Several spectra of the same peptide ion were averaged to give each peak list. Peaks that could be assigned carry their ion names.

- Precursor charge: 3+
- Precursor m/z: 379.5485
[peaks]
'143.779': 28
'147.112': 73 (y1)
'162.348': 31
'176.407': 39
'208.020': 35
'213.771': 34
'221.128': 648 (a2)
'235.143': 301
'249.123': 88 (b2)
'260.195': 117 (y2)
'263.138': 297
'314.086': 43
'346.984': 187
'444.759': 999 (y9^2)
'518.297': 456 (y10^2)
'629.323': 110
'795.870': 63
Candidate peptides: {"TFGGGTKVEIK": 0.90}
Elemental formula: C51H85N13O16; Intensity explained: 67%; Cleavages seen: 4 of 10; Order not shown by the fragments: G3-E9

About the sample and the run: Fragmentation mode: HCD.